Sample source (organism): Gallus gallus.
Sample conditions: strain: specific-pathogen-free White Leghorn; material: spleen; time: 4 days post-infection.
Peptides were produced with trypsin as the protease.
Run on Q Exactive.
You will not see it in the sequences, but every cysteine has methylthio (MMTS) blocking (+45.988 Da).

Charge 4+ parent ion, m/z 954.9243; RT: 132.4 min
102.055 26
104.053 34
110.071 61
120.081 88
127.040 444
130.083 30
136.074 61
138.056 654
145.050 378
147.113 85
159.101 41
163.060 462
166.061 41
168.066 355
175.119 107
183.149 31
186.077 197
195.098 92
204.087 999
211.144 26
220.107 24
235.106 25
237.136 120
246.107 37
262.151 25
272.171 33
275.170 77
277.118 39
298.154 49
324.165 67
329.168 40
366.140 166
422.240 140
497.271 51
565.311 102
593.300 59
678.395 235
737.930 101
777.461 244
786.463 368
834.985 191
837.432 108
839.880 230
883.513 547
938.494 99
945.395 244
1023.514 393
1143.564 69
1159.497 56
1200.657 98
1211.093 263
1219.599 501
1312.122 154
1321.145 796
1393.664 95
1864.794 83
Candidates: {"VHSLQLVMDFSN[+1378.4757]ETSSQIFGAK": "fairly confident"}
Monoisotopic mass: 3815.6705 Da; Precursor mass error: -0.6 ppm; Bond coverage: 11 of 21; Protein match: protein disulfide-isomerase (PDIA2, A0A1D5PKM6); Species: Gallus gallus; Order not shown by the fragments: V1-H2, L4-Q5, M8-D9, F10-E13, S15-I18, G20-A21
Ion assignments:
102.055 → imm E
104.053 → imm M
110.071 → imm H
120.081 → imm F
138.056 → oxonium HexNAc fragment
147.113 → y1
168.066 → oxonium HexNAc-2H2O
186.077 → oxonium HexNAc-H2O
204.087 → oxonium HexNAc
235.106 → int(FS)
237.136 → b2
275.170 → y3
324.165 → b3
366.140 → oxonium HexHexNAc
422.240 → y4
565.311 → b5
678.395 → b6
777.461 → b7
837.432 → y8
938.494 → y9
1023.514 → b9
1219.599 → Y0^2
1321.145 → Y1^2